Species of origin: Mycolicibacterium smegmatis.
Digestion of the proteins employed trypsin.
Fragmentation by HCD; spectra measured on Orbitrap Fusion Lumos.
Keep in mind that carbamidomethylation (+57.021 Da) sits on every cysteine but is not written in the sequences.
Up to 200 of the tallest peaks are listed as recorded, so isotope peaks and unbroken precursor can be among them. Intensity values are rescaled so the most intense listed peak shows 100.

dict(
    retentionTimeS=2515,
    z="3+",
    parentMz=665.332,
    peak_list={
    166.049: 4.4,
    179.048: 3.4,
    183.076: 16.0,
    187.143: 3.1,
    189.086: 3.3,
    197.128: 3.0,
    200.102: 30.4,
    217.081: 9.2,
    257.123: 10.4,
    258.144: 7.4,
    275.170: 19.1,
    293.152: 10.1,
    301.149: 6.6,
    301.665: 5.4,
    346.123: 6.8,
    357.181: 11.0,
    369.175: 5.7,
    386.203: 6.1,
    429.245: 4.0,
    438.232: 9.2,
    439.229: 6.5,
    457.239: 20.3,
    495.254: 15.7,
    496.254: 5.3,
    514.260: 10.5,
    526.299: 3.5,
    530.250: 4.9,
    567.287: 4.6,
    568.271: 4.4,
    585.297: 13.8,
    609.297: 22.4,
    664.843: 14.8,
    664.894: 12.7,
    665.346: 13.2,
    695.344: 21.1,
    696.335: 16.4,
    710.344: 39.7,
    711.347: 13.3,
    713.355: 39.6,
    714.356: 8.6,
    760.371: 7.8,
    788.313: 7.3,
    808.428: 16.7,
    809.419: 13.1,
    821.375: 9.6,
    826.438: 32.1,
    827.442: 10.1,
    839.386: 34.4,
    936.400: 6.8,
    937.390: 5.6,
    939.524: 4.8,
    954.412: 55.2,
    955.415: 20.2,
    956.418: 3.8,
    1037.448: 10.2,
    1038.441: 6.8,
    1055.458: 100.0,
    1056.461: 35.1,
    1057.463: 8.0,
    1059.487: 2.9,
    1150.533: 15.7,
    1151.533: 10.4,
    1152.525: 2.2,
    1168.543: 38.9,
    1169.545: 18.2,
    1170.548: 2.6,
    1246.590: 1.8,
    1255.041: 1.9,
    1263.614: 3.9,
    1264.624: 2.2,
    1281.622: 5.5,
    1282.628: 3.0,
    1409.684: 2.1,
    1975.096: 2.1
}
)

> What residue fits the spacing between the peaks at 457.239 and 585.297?
Measured gap 128.058 versus residue mass 128.059: a match to glutamine (Q).

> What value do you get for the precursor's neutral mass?
1992.974 Da; that is (m/z − 1.00728) times 3.

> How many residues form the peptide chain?
19 residues.

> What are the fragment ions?
275.170 y3 +GAK, 438.232 y4 +Y, 495.254 y5 +G, 609.297 y6 +N, 710.344 y7 +T, 839.386 y8 +E, 954.412 y9 +D, 1055.458 y10 +T, 1168.543 y11 +L, 1281.622 y12 +I, 1409.684 y13 +Q, 200.102 b2 +AQ, 301.149 b3 +T, 457.239 b5 +GV, 585.297 b6 +Q, 713.355 b7 +Q, 826.438 b8 +I, 939.524 b9 +L, 258.144 y3-NH3, 821.375 y8-H2O, 936.400 y9-H2O, 937.390 y9-NH3, 1037.448 y10-H2O, 1150.533 y11-H2O, 1263.614 y12-H2O, 760.371 y14-H2O++, 183.076 b2-NH3, 439.229 b5-H2O, 567.287 b6-H2O, 568.271 b6-NH3, 695.344 b7-H2O, 696.335 b7-NH3, 808.428 b8-H2O, 809.419 b8-NH3, 429.245 a5, 189.086 internal TD-CO, 217.081 internal TD, 257.123 internal QQ, 346.123 internal TDE, 386.203 internal QTGV, 496.254 y5 M+1, 711.347 y7 M+1, 714.356 b7 M+1, 827.442 b8 M+1, 955.415 y9 M+1, 956.418 y9 M+2, 1056.461 y10 M+1, 1057.463 y10 M+2, 1151.533 y11-H2O M+1, 1169.545 y11 M+1, 1170.548 y11 M+2, 1264.624 y12-H2O M+1, 1282.628 y12 M+1

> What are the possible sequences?
* AQTGVQQILTDETNGYGAK, high

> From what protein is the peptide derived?
DUF4333 domain-containing protein (MSMEG_3884, A0QZ37), residues 218 to 236 (other genes whose proteins hold it: 1).

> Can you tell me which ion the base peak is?
Peak at m/z 1055.458, assigned y10: the last 10 residues (TDETNGYGAK), charge 1+.

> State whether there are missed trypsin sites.
None were missed.

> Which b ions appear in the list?
b2, b3, b5, b6, b7, b8 and b9.